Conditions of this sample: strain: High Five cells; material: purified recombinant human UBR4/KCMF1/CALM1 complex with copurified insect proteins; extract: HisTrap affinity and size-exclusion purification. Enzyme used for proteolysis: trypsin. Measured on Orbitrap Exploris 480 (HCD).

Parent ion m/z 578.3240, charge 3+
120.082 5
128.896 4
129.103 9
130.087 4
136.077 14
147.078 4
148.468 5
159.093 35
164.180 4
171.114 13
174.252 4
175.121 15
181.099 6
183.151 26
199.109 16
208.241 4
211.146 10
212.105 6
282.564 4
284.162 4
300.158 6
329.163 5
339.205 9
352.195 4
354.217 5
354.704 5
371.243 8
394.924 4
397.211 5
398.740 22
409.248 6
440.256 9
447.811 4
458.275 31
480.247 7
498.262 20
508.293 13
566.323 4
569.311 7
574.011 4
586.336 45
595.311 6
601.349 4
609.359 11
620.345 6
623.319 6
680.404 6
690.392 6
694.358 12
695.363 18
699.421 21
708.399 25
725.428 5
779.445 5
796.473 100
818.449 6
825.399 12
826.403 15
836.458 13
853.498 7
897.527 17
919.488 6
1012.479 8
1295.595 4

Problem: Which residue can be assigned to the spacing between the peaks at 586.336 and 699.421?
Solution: Taking the difference yields 113.085, in agreement with leucine or isoleucine (L/I), residue mass 113.084.

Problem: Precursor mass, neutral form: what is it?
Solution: 1731.950 Da, obtained as 3 × (m/z − 1.00728).

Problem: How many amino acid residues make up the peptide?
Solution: It contains 16 residues.

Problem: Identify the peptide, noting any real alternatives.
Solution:
1. TPTPTPLQTPLQSPVR (98%)

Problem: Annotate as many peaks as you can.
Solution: 796.473 (y7), 586.336 (y5), 458.275 (y4), 183.151 (internal PL-CO), 708.399 (b7), 398.740 (y7^2), 699.421 (y6), 498.262 (b5), 897.527 (y8), 199.109 (b2), 175.121 (y1), 836.458 (b8), 171.114 (a2), 609.359 (y11-H2O^2), 211.146 (internal PL), 339.205 (internal PLQ), 440.256 (y8-H2O^2), 371.243 (y3), 569.311 (y5-NH3), 480.247 (b5-H2O), 595.311 (b6), 300.158 (b3), 818.449 (b8-H2O), 680.404 (a7), 919.488 (b9-H2O), 690.392 (b7-H2O), 409.248 (internal PTPL), 181.099 (b2-H2O), 354.217 (y3-NH3), 397.211 (b4), 779.445 (y7-NH3), 284.162 (internal SPV)